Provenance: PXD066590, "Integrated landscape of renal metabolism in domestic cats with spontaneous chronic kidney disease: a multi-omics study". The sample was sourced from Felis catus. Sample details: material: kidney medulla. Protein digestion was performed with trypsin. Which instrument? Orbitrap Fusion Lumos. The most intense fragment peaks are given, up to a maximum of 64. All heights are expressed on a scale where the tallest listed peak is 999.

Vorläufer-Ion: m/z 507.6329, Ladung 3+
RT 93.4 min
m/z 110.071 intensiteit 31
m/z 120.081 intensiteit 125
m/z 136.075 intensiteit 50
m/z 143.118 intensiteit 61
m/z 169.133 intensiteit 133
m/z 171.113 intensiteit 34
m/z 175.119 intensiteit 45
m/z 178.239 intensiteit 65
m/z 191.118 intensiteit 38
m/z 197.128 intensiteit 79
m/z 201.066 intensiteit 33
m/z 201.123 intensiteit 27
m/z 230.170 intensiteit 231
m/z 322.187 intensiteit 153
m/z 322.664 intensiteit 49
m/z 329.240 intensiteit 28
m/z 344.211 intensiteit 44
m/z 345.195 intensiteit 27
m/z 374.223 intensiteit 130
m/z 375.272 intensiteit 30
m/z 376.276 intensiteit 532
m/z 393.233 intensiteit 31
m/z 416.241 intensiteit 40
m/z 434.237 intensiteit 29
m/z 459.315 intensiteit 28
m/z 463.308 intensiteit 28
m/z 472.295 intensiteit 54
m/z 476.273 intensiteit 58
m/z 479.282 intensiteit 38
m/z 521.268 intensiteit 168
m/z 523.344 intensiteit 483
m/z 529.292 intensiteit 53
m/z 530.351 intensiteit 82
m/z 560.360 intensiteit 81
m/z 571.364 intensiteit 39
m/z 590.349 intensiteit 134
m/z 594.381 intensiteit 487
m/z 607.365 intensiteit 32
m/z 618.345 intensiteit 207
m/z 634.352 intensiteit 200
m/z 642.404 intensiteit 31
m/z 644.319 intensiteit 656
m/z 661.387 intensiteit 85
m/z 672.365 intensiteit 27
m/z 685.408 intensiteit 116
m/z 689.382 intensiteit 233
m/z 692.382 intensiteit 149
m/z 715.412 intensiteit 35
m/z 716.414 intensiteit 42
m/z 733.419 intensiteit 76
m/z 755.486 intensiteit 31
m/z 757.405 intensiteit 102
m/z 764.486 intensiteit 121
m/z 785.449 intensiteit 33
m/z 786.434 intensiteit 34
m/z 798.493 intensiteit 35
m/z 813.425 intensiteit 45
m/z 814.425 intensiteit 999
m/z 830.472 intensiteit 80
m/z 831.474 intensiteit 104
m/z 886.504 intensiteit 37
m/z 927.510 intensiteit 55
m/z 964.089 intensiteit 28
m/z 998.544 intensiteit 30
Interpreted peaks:
ion	m/z
y1 +K(tmt)	376.276
y2 +F	523.344
y3 +A	594.381
y5 +GI	764.486
y8^3 +QDL	374.223
y9^3 +G	393.233
b1 +(tmt)-N	344.211
b3 +GQ	529.292
b4 +D	644.319
b5 +L	757.405
b6 +G	814.425
b7 +I	927.510
b8 +A	998.544
a6	786.434
internal LG-CO	143.118
internal LG	171.113
Imm-F	120.081
cleaved tag	230.170
Candidate: (tmt)-NGQDLGIAFK(tmt)
Confidence: 0.99
Alternative assignments: none
PTMs: a TMT 6/10/11-plex tag on the N-terminus and a TMT 6/10/11-plex tag on K10 | Theoretical neutral mass: 1519.8764 Da | Intensity explained: 57% | Measured neutral mass: 1519.877 Da | Residues the ladder does not order: none